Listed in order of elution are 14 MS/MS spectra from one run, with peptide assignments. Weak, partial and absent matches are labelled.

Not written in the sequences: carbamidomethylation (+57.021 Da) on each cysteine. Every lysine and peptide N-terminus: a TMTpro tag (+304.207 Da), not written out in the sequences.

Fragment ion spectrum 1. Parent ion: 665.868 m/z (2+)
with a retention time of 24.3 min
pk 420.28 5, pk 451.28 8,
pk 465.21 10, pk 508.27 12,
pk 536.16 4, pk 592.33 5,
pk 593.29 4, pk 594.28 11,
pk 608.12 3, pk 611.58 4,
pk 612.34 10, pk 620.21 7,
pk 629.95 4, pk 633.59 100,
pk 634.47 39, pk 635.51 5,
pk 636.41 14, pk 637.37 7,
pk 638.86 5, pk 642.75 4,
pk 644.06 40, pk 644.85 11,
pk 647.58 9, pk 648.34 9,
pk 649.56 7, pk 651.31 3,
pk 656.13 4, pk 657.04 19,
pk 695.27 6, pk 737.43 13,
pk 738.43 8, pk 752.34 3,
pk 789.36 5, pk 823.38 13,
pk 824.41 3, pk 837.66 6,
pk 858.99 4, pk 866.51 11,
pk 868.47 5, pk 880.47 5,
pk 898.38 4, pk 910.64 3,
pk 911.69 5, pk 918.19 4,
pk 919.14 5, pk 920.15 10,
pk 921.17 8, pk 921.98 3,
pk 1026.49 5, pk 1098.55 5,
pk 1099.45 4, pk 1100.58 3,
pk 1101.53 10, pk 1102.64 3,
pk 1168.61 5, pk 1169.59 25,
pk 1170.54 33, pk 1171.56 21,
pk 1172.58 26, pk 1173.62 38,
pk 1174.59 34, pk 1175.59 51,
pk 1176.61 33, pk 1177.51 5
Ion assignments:
| m/z | ion |
|---|---|
| 451.28 | y1 |
| 508.27 | y2 |
| 636.41 | y4 |
| 737.43 | y5 |
| 866.51 | y6 |
| 465.21 | b1 |
| 594.28 | b2 |
| 695.27 | b3 |
| 752.34 | b4 |
| 823.38 | b5 |
| 880.47 | b6 |
| 657.04 | precursor-H2O++ |
| 637.37 | y4 isotope |
| 738.43 | y5 isotope |
| 824.41 | b5 isotope |
ID: CETGAGK
Probability: 0.80
Other possibilities: anything else (0.20)
Measured neutral mass: 1329.721 Da

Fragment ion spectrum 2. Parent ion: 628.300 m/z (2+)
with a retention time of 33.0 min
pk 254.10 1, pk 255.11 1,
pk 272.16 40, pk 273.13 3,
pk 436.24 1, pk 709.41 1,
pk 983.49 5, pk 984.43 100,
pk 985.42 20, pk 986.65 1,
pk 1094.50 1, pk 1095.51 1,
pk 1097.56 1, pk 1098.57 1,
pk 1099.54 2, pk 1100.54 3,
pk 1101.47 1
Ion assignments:
| m/z | ion |
|---|---|
| 272.16 | y2 |
| 436.24 | b1 |
| 709.41 | b4 |
| 984.43 | b6 |
| 985.42 | b6 isotope |
ID: MMAACDPR
Probability: 0.75
Other possibilities: anything else (0.25)
Measured neutral mass: 1254.585 Da

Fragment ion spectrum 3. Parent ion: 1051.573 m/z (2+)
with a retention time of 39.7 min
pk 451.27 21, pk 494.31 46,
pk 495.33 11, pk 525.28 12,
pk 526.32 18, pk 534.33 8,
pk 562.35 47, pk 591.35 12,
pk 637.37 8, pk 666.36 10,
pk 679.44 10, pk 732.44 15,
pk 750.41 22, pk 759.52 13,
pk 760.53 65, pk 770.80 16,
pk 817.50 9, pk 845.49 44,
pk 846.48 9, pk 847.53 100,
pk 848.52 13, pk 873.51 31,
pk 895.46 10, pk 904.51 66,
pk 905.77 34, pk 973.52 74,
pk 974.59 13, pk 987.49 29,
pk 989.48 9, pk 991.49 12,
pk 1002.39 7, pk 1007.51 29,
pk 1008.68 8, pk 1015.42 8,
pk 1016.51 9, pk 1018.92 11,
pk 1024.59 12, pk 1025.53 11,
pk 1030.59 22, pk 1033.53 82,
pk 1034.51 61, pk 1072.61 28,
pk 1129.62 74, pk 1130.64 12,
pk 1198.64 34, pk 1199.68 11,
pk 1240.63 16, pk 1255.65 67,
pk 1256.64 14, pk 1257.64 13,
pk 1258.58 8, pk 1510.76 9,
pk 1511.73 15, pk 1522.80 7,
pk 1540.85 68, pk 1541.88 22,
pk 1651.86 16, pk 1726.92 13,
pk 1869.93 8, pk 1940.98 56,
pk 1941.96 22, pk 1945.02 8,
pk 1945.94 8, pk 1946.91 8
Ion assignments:
| m/z | ion |
|---|---|
| 451.27 | y1 |
| 637.37 | y3 |
| 750.41 | y4 |
| 847.53 | y5 |
| 904.51 | y6 |
| 1072.61 | y8 |
| 1129.62 | y9 |
| 1257.64 | y10 |
| 1540.85 | y13 |
| 1726.92 | y15 |
| 562.35 | b3 |
| 845.49 | b6 |
| 973.52 | b7 |
| 1030.59 | b8 |
| 1198.64 | b10 |
| 1255.65 | b11 |
| 1651.86 | b15 |
| 1240.63 | y10-NH3 |
| 534.33 | a3 |
| 817.50 | a6 |
| 732.44 | b5 or y4-H2O |
| 846.48 | b6 isotope |
| 848.52 | y5 isotope |
| 974.59 | b7 isotope |
| 1130.64 | y9 isotope |
| 1199.68 | b10 isotope |
| 1256.64 | b11 isotope |
| 1258.58 | y10 isotope |
| 1541.88 | y13 isotope |
ID: AGEP[Oxidation]GLQGPAGPP[Oxidation]GEK
Probability: 0.70
Other possibilities: anything else (0.30)
Measured neutral mass: 2101.131 Da

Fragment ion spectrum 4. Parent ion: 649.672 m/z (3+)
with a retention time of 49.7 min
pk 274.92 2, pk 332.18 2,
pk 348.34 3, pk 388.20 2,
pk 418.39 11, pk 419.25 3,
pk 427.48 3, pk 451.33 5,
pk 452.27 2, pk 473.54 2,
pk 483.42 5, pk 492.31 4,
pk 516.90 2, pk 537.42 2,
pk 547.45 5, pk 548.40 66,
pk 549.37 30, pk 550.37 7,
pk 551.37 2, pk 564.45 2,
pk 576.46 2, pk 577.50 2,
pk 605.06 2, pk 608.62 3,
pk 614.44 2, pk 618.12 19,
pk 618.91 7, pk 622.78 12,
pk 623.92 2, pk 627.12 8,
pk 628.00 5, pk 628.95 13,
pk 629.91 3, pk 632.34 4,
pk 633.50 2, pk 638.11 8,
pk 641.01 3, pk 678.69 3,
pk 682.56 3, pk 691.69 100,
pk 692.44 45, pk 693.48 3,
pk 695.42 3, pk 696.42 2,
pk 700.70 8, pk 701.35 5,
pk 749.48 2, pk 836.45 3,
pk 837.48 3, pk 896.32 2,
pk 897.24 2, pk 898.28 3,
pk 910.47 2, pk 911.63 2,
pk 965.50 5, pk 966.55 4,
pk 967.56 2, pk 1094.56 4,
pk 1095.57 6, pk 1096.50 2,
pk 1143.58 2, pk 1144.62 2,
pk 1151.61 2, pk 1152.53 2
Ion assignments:
| m/z | ion |
|---|---|
| 451.33 | y1 |
| 548.40 | y2 |
| 695.42 | y3 |
| 348.34 | y3++ |
| 965.50 | b6 |
| 1094.56 | b7 |
| 1151.61 | b8 |
| 576.46 | b8++ |
| 700.70 | b10++ |
| 618.12 | b9-H2O++ |
| 691.69 | b10-H2O++ |
| 452.27 | y1 isotope |
| 549.37 | y2 isotope |
ID: MADTIEEGTM[Oxidation]PK
Probability: 0.98
Theoretical neutral mass: 1945.9986 Da | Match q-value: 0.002 | Measured neutral mass: 1945.994 Da

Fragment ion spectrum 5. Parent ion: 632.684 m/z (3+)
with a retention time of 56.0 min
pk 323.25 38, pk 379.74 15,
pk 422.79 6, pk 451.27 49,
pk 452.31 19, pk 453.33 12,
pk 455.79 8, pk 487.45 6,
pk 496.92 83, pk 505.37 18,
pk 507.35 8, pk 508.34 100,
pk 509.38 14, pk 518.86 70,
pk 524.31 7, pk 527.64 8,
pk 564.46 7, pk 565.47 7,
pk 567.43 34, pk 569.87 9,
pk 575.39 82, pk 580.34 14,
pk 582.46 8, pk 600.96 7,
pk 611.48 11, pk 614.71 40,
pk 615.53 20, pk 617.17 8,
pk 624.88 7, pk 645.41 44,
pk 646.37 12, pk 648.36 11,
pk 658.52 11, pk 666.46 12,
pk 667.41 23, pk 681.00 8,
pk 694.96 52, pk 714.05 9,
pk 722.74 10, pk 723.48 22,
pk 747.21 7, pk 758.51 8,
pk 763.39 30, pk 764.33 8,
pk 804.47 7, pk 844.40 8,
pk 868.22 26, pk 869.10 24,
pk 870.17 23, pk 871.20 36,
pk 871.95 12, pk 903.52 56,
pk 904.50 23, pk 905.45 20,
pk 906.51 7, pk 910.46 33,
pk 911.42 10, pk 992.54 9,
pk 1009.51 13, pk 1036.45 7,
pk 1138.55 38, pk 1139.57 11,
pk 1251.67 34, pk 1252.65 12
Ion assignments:
| m/z | ion |
|---|---|
| 451.27 | y1 |
| 508.34 | y2 |
| 645.41 | y3 |
| 323.25 | y3++ |
| 758.51 | y4 |
| 379.74 | y4++ |
| 567.43 | y7++ |
| 624.88 | y8++ |
| 747.21 | y10++ |
| 648.36 | b3 |
| 763.39 | b4 |
| 910.46 | b5 |
| 455.79 | b5++ |
| 1009.51 | b6 |
| 1138.55 | b7 |
| 569.87 | b7++ |
| 1251.67 | b8 |
| 694.96 | b9++ |
| 723.48 | b10++ |
| 992.54 | b6-NH3 |
| 505.37 | a2 or b6++ |
| 452.31 | y1 isotope |
| 509.38 | y2 isotope |
| 646.37 | y3 isotope |
| 764.33 | b4 isotope |
| 911.42 | b5 isotope |
| 1139.57 | b7 isotope |
| 1252.65 | b8 isotope |
ID: VQ[Deamidated]DDFVEIHGK
Probability: 0.95
Theoretical neutral mass: 1895.0286 Da | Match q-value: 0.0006 | Measured neutral mass: 1895.030 Da

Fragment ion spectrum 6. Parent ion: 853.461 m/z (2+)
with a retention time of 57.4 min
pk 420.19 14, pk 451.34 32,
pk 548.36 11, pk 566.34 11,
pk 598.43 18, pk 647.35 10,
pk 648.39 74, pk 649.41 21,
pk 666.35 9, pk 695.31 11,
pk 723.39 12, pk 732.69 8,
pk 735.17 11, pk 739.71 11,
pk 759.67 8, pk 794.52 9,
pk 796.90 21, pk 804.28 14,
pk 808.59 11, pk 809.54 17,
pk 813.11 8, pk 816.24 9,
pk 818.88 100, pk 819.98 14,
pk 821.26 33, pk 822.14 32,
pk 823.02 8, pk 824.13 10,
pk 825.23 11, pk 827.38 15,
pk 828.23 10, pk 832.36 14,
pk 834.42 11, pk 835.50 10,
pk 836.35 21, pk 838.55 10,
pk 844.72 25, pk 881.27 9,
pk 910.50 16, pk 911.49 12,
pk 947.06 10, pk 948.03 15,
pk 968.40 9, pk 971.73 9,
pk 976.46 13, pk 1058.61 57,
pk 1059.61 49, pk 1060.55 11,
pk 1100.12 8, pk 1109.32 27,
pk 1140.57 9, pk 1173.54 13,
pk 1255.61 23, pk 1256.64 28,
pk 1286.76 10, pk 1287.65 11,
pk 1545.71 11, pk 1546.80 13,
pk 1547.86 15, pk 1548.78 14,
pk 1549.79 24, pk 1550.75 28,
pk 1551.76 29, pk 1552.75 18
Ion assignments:
| m/z | ion |
|---|---|
| 451.34 | y1 |
| 566.34 | y2 |
| 695.31 | y3 |
| 808.59 | y4 |
| 971.73 | y5 |
| 1058.61 | y6 |
| 1173.54 | y7 |
| 1286.76 | y8 |
| 420.19 | b1 |
| 648.39 | b3 |
| 1140.57 | b7 |
| 1255.61 | b8 |
| 548.36 | y2-H2O |
| 844.72 | precursor-H2O++ |
| 649.41 | b3 isotope |
ID: DLN[Deamidated]SYLEDK
Probability: 0.99
Theoretical neutral mass: 1704.9067 Da | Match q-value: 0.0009 | Measured neutral mass: 1704.907 Da

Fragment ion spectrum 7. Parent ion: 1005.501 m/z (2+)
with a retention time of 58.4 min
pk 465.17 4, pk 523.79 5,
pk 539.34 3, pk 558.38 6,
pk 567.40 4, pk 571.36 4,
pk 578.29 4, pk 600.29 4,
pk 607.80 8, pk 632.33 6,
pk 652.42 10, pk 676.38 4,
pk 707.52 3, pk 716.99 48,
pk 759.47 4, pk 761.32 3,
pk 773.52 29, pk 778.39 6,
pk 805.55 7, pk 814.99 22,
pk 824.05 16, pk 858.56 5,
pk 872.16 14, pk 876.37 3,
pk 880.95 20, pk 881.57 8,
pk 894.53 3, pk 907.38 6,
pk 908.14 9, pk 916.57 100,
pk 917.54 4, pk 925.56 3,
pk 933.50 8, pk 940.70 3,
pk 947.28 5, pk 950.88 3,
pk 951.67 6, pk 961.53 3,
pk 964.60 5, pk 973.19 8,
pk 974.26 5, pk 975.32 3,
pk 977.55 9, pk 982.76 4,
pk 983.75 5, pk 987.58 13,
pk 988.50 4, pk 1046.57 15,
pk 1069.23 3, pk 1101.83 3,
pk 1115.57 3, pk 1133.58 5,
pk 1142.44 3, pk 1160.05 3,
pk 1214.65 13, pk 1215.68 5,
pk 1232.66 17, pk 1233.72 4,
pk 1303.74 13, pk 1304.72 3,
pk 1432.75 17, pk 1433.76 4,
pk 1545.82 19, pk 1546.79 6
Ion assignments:
| m/z | ion |
|---|---|
| 465.17 | y4 |
| 578.29 | y5 |
| 778.39 | y7 |
| 964.60 | y9 |
| 539.34 | b2 |
| 676.38 | b3 |
| 805.55 | b4 |
| 933.50 | b5 |
| 1046.57 | b6 |
| 1133.58 | b7 |
| 1232.66 | b8 |
| 1303.74 | b9 |
| 652.42 | b9++ |
| 1432.75 | b10 |
| 716.99 | b10++ |
| 1545.82 | b11 |
| 773.52 | b11++ |
| 824.05 | b12++ |
| 880.95 | b13++ |
| 761.32 | y7-NH3 |
| 1115.57 | b7-H2O |
| 1214.65 | b8-H2O |
| 814.99 | b12-H2O++ |
| 872.16 | b13-H2O++ |
| 916.57 | b14++ or b5-NH3 |
| 1233.72 | b8 isotope |
| 1304.72 | b9 isotope |
| 1433.76 | b10 isotope |
| 1546.79 | b11 isotope |
ID: AYHEQLSVAEITNAC
Probability: 0.99
Theoretical neutral mass: 2008.9849 Da | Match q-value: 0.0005 | Measured neutral mass: 2008.987 Da

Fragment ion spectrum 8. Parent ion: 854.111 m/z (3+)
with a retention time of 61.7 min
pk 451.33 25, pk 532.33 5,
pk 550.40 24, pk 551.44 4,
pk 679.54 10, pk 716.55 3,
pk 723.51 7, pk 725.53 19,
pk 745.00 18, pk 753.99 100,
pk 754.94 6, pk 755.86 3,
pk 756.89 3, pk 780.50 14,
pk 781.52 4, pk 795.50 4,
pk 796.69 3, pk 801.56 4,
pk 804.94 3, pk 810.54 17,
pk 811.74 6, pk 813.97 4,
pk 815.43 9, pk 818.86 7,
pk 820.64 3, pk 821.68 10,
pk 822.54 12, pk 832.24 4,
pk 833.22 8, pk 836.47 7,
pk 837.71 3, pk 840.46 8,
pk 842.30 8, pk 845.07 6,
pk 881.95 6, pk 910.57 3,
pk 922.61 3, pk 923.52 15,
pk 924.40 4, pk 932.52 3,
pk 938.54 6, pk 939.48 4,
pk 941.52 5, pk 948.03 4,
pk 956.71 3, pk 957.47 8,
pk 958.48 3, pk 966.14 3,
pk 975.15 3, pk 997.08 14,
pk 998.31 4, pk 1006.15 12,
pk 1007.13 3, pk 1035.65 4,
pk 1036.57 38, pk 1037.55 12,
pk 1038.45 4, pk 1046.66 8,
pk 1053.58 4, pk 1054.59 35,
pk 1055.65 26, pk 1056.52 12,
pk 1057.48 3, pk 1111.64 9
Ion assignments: none
ID: not identified
Measured neutral mass: 2559.311 Da

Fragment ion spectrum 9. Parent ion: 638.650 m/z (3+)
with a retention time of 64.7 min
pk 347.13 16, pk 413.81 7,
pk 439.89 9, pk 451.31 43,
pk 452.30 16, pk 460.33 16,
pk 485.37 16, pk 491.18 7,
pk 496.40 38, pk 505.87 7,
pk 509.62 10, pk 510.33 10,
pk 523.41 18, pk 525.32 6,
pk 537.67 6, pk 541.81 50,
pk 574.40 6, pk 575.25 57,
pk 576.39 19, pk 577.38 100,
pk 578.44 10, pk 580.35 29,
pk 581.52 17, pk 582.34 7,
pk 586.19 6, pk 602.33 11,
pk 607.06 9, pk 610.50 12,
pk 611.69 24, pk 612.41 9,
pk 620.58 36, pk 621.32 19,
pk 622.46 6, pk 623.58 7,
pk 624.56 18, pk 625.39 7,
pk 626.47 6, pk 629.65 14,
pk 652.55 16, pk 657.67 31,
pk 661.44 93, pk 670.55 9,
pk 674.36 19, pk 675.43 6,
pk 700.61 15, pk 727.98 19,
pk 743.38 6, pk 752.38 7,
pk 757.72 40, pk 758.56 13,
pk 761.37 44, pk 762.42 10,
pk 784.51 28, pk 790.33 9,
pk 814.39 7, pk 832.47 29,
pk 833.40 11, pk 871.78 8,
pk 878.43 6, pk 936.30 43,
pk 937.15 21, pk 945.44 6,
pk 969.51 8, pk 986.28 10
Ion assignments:
| m/z | ion |
|---|---|
| 347.13 | y3 |
| 460.33 | y4 |
| 575.25 | y5 |
| 674.36 | y6 |
| 761.37 | y7 |
| 832.47 | y8 |
| 945.44 | y9 |
| 752.38 | b4 |
| 969.51 | b6 |
| 541.81 | b7++ |
| 577.38 | b8++ |
| 620.58 | b9++ |
| 670.55 | b10++ |
| 727.98 | b11++ |
| 784.51 | b12++ |
| 743.38 | y7-H2O |
| 814.39 | y8-H2O |
| 661.44 | b10-H2O++ |
| 576.39 | y5 isotope |
| 675.43 | y6 isotope |
| 762.42 | y7 isotope |
| 833.40 | y8 isotope |
ID: DGFQGCLASVDLN[Deamidated]GR
Probability: 0.90
Theoretical neutral mass: 1912.9274 Da | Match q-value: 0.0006 | Measured neutral mass: 1912.928 Da

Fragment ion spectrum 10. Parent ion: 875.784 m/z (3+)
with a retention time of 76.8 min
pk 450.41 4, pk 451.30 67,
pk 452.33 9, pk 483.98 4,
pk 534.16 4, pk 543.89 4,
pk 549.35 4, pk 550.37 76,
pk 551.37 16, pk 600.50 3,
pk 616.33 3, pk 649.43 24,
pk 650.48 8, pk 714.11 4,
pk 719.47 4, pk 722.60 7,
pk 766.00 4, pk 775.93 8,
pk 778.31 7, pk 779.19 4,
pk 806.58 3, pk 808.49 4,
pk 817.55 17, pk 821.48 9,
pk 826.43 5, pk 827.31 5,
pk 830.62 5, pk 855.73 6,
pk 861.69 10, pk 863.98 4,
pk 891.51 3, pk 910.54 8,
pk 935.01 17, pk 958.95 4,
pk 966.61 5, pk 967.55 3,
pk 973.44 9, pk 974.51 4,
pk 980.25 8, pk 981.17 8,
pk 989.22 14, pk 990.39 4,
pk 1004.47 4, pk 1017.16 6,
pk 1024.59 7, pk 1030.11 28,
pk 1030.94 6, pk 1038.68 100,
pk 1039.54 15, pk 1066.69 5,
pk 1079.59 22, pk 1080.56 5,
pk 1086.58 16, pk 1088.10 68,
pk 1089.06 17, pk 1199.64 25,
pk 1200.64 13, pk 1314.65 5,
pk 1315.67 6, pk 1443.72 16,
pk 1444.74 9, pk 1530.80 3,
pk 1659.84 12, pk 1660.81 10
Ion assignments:
| m/z | ion |
|---|---|
| 451.30 | y1 |
| 550.37 | y2 |
| 649.43 | y3 |
| 806.58 | y4 |
| 966.61 | y5 |
| 483.98 | y5++ |
| 826.43 | b4 |
| 973.44 | b5 |
| 1086.58 | b6 |
| 1199.64 | b7 |
| 1314.65 | b8 |
| 1443.72 | b9 |
| 1530.80 | b10 |
| 766.00 | b10++ |
| 1659.84 | b11 |
| 830.62 | b11++ |
| 910.54 | b12++ |
| 989.22 | b13++ |
| 1038.68 | b14++ |
| 1088.10 | b15++ |
| 891.51 | y12-H2O++ |
| 821.48 | b11-H2O++ |
| 980.25 | b13-H2O++ or b13-NH3++ |
| 452.33 | y1 isotope |
| 551.37 | y2 isotope |
| 650.48 | y3 isotope |
| 967.55 | y5 isotope |
| 974.51 | b5 isotope |
| 1200.64 | b7 isotope |
| 1315.67 | b8 isotope |
| 1444.74 | b9 isotope |
| 1660.81 | b11 isotope |
ID: YQDDFLLDESECR[Deamidated]VVK
Probability: 0.90
Theoretical neutral mass: 2624.3289 Da | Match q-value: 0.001 | Measured neutral mass: 2624.330 Da

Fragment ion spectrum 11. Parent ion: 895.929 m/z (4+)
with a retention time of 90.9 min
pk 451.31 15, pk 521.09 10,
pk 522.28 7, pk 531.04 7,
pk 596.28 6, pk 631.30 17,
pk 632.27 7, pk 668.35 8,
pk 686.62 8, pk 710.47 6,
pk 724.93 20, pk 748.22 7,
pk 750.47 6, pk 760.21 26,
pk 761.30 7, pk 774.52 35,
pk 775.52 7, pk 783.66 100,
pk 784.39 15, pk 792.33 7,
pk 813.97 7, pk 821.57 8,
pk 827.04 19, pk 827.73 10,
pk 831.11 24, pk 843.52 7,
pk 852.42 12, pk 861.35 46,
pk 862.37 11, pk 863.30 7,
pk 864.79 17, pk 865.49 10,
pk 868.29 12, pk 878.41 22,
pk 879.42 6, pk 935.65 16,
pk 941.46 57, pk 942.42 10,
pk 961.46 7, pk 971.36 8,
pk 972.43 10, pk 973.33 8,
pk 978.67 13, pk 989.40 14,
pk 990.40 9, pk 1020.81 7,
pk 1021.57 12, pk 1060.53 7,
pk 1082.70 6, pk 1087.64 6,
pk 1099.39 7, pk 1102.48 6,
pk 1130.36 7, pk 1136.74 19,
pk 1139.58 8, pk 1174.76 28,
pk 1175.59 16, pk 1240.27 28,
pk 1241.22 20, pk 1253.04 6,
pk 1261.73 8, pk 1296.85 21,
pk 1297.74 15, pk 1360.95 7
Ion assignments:
| m/z | ion |
|---|---|
| 631.30 | y5 |
| 760.21 | y6 |
| 861.35 | y7 |
| 989.40 | y8 |
| 1102.48 | y9 |
| 774.52 | y13++ |
| 961.46 | b6 |
| 1060.53 | b7 |
| 1174.76 | b18++ |
| 1240.27 | b19++ |
| 1296.85 | b20++ |
| 971.36 | y8-H2O |
| 972.43 | y8-NH3 |
| 632.27 | y5 isotope |
| 761.30 | y6 isotope |
| 862.37 | y7 isotope |
| 973.33 | y8-NH3 isotope |
| 990.40 | y8 isotope |
ID: IIDEEGVESINDMFHENAMLQTENN[Deamidated]NLR
Probability: 0.35
Other possibilities: IIDEEGVESINDMFHENAMLQTENNN[Deamidated]LR (0.25); IIDEEGVESINDMFHENAMLQTEN[Deamidated]NNLR (0.20); anything else (0.20)
Measured neutral mass: 3579.687 Da

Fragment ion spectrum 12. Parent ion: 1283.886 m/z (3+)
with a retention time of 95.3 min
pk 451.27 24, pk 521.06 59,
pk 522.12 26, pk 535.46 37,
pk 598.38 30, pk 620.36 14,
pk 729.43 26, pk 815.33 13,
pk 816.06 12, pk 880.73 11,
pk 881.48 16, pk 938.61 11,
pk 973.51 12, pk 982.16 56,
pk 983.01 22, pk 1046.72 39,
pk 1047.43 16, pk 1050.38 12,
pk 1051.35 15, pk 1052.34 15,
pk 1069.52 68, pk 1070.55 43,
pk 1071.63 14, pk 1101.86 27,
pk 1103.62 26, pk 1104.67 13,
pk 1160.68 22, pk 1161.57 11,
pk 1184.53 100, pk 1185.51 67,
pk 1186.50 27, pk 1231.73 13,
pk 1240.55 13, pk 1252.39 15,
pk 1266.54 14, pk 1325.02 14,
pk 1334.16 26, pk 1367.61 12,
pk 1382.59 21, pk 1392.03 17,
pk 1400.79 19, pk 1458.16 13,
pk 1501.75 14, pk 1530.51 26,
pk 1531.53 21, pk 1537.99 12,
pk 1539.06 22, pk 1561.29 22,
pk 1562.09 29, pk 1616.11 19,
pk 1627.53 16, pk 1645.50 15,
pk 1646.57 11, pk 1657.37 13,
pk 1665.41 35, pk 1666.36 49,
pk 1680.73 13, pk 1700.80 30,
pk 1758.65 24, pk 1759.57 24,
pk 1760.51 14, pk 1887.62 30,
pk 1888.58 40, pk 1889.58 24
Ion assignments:
| m/z | ion |
|---|---|
| 451.27 | y1 |
| 598.38 | y2 |
| 729.43 | y3 |
| 1069.52 | y6 |
| 535.46 | y6++ |
| 1184.53 | y7 |
| 815.33 | y11++ |
| 938.61 | y13++ |
| 982.16 | y14++ |
| 1046.72 | y15++ |
| 1160.68 | y17++ |
| 1400.79 | y21++ |
| 1616.11 | y26++ |
| 620.36 | b2 |
| 1050.38 | b7 |
| 1252.39 | b9 |
| 1367.61 | b10 |
| 1530.51 | b11 |
| 1645.50 | b12 |
| 1758.65 | b13 |
| 1887.62 | b14 |
| 1240.55 | b20++ |
| 1561.29 | b25++ |
| 1627.53 | b12-H2O |
| 1101.86 | b17-H2O++ |
| 1070.55 | y6 isotope |
| 1185.51 | y7 isotope |
| 1531.53 | b11 isotope |
| 1646.57 | b12 isotope |
| 1759.57 | b13 isotope |
| 1888.58 | b14 isotope |
ID: WEGGDSNSDDYDLESDMSN[Deamidated]GWDPNEMFK
Probability: 0.90
Theoretical neutral mass: 3848.6227 Da | Measured neutral mass: 3848.636 Da

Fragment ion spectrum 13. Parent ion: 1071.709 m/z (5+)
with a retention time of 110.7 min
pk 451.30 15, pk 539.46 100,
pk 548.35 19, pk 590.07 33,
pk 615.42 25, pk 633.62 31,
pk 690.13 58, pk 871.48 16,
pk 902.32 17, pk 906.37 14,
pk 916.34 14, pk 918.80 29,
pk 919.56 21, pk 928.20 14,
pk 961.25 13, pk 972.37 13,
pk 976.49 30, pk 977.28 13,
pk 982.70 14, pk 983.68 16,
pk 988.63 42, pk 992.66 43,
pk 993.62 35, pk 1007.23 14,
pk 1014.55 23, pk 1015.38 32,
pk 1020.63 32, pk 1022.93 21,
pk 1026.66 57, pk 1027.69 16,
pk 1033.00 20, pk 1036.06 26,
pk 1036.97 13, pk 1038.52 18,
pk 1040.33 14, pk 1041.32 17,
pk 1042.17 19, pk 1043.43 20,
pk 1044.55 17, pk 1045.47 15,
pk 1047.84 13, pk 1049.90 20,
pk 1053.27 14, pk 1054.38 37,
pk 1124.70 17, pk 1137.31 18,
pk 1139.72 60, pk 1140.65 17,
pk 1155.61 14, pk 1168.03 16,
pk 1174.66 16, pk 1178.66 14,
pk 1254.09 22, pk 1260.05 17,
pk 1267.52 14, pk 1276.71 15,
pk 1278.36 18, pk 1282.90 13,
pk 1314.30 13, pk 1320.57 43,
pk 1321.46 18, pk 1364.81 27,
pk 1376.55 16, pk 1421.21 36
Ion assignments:
| m/z | ion |
|---|---|
| 451.30 | y1 |
| 548.35 | y2 |
| 539.46 | y4++ |
| 1178.66 | y5 |
| 590.07 | y5++ |
| 633.62 | y6++ |
| 690.13 | y7++ |
| 988.63 | y21+++ |
| 1026.66 | y22+++ |
| 1124.70 | y24+++ |
| 1364.81 | y30+++ |
| 906.37 | b5 |
| 1376.55 | b9 |
| 992.66 | b14++ |
| 1139.72 | b16++ |
ID: EVEEDLDELYDSLEMYNPSDSGPEM[Oxidation]EETES[Phospho]ILSTPKPK
Probability: 0.15
Other possibilities: EVEEDLDELYDSLEMYNPSDS[Phospho]GPEM[Oxidation]EETESILSTPKPK (0.15); EVEEDLDELYDSLEMYNPS[Phospho]DSGPEM[Oxidation]EETESILSTPKPK (0.15); EVEEDLDELYDSLEM[Oxidation]YNPSDSGPEMEET[Phospho]ESILSTPKPK (0.10); anything else (0.45)
Measured neutral mass: 5353.509 Da

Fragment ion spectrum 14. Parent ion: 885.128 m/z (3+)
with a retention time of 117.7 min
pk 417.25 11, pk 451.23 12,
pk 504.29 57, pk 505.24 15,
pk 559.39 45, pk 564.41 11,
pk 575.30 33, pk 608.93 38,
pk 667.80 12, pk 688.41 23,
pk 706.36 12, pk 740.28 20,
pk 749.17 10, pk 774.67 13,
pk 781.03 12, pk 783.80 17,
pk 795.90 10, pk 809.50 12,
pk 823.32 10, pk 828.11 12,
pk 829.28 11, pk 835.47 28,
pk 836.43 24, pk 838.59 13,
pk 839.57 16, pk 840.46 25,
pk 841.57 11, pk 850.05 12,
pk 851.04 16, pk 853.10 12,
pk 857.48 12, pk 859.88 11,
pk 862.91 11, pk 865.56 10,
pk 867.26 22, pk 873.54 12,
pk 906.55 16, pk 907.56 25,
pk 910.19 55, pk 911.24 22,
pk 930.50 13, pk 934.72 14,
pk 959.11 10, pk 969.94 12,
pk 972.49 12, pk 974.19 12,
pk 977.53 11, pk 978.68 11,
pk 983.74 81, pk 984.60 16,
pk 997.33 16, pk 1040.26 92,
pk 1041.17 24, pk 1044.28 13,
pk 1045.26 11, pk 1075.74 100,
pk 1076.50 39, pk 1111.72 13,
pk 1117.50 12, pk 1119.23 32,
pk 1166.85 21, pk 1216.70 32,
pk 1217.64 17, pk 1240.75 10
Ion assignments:
| m/z | ion |
|---|---|
| 417.25 | y3 |
| 504.29 | y4 |
| 575.30 | y5 |
| 688.41 | y6 |
| 835.47 | y7 |
| 906.55 | y8 |
| 977.53 | y9 |
| 706.36 | b4 |
| 559.39 | b8++ |
| 1216.70 | b9 |
| 608.93 | b9++ |
| 774.67 | b12++ |
| 910.19 | b15++ |
| 983.74 | b16++ |
| 1040.26 | b17++ |
| 1075.74 | b18++ |
| 1119.23 | b19++ |
| 865.56 | b14-H2O++ |
| 1117.50 | y21++ or b8 |
| 505.24 | y4 isotope |
| 1217.64 | b9 isotope |
ID: N[Deamidated]SAQIANLVSEDEAAFLASLER
Probability: 0.80
Other possibilities: NSAQ[Deamidated]IANLVSEDEAAFLASLER (0.05); anything else (0.15)
Measured neutral mass: 2652.362 Da

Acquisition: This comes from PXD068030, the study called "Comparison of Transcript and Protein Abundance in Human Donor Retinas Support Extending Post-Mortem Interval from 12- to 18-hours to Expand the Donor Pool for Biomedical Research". The sample comes from Homo sapiens. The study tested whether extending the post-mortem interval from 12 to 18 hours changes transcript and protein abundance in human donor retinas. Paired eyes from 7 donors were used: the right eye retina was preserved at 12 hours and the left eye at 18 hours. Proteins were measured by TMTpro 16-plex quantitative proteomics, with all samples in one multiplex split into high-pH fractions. Conditions of this sample: material: retina (macular punch inferior to fovea); mixed in multiplex: post-mortem interval 12 h and 18 h, 7 donors; fraction: high pH fraction 21% acetonitrile. The proteins had been digested by trypsin. For these measurements the instrument was Orbitrap Eclipse and fragmentation was done by CID. The fragment scans are low resolution (about ±0.5 m/z).